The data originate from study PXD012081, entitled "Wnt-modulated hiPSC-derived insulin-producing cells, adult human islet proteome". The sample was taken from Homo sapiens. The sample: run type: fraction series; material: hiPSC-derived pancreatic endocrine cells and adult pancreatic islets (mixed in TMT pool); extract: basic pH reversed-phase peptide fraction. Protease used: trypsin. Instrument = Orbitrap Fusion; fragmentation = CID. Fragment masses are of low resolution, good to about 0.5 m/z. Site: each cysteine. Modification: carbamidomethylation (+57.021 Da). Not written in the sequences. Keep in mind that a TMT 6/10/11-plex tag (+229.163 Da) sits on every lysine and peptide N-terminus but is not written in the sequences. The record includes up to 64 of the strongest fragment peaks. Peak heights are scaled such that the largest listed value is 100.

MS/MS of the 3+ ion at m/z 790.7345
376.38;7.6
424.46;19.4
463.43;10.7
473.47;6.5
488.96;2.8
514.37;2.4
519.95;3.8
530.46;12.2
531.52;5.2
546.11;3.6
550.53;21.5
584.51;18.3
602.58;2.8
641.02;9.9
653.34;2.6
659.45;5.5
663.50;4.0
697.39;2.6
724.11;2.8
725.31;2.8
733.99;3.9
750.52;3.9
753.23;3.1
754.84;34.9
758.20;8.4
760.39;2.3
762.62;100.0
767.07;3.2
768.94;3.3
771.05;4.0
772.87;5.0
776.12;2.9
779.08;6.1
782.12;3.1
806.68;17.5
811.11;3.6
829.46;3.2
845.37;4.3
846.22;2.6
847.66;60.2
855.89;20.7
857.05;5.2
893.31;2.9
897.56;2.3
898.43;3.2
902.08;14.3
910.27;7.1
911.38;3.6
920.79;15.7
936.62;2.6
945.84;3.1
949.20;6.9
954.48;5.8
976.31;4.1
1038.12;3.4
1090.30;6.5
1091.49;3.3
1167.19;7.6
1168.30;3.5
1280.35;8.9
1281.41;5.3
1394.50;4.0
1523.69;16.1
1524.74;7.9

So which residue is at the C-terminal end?
It is lysine (K).

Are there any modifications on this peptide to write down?
No modification to report.

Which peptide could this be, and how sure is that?
EYMEQQEINEPSLSSK
How sure: confident, 99%

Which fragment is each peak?
y1 = 376.38, y2 = 463.43, y3 = 550.53, y4 = 663.50, y5 = 750.52, y6 = 847.66, y6(2+) = 424.46, y7(2+) = 488.96, y9(2+) = 602.58, b3 = 653.34, b7(2+) = 584.51, b8 = 1280.35, b8(2+) = 641.02, b10 = 1523.69, b10(2+) = 762.62, b11(2+) = 811.11, b14(2+) = 954.48, y6-H2O = 829.46, b5-NH3 = 893.31, b13-H2O(2+) = 902.08, b8+i = 1281.41, b10+i = 1524.74

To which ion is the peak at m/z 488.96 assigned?
Peak m/z 488.96 -> y7(2+): the last 7 residues (EPSLSSK), charge 2+.

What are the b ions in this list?
b3, b7, b8, b10, b11 and b14.